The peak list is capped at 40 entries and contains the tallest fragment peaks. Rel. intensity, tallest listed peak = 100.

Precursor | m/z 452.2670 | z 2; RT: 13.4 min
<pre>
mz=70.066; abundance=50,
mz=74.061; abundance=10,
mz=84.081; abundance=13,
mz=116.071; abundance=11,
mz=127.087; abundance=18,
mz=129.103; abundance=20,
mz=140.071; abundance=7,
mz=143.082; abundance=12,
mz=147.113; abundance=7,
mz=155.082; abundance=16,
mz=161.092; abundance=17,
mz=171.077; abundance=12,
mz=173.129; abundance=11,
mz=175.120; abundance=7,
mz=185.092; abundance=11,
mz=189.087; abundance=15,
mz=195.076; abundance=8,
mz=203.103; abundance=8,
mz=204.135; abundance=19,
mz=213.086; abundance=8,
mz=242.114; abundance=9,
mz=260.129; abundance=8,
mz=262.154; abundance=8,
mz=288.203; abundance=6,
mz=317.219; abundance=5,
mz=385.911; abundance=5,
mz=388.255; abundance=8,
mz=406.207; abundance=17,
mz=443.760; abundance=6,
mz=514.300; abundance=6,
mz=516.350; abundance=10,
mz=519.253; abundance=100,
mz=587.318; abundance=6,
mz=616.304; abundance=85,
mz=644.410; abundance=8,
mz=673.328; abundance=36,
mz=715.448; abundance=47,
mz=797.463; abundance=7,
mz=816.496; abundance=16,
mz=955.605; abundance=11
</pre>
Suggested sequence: STAQKAIGK
Match confidence: 99%
Elemental formula: C38H70N12O13
Calculated mass: 902.5185 Da
Precursor mass error: +1.0 ppm
Protein match: Dihydropyrimidinase-related protein 3 (DPYSL3, Q14195)
Protein positions: 337-345
Protein's organism: Homo sapiens
Measured neutral mass: 902.519 Da
Residues whose order the peaks leave open: none
Fragment annotation: 147.113 y1, 204.135 y2, 317.219 y3, 388.255 y4, 516.350 y5, 644.410 y6, 715.448 y7, 816.496 y8, 189.087 b2, 587.318 b6, 129.103 y1-H2O, 171.077 b2-H2O, 242.114 b3-H2O, 161.092 a2, 74.061 immonium T, 84.081 immonium K-NH3

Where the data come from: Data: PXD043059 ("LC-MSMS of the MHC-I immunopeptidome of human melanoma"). Sample from Homo sapiens. Experimental condition: extract: MHC class I immunoprecipitated peptides. The workflow contained no protease digestion step. Instrument = orbitrap.